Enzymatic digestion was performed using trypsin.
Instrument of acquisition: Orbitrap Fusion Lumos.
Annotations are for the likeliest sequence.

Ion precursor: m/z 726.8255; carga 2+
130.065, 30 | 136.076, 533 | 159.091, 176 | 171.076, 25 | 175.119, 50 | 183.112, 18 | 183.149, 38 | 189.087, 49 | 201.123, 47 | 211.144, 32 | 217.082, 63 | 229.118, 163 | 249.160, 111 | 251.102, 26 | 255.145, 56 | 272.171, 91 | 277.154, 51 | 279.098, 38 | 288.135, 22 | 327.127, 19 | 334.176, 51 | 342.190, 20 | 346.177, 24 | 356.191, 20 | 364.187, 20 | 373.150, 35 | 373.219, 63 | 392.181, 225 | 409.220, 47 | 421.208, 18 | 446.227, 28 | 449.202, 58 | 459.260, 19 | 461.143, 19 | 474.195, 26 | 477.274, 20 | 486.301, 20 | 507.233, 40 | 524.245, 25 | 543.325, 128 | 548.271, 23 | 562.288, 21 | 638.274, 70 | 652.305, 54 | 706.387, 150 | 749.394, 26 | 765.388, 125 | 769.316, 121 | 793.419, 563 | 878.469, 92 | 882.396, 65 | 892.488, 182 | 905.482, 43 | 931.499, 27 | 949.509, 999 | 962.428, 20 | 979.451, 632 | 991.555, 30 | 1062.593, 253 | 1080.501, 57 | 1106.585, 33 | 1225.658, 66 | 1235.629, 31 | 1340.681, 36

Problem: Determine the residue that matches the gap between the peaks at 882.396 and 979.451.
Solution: That is a gap of 97.055, so it matches proline (P) (residue mass 97.053).

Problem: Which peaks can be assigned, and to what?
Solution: 175.119 -> y1, 507.233 -> y4, 638.274 -> y5, 769.316 -> y6, 882.396 -> y7, 979.451 -> y8, 1080.501 -> y9, 373.150 -> b3, 474.195 -> b4, 962.428 -> y8-NH3, 159.091 -> imm(W)

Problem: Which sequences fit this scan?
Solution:
#1 ADWTPLMMAC[Carbamidomethyl]TR, probability 99%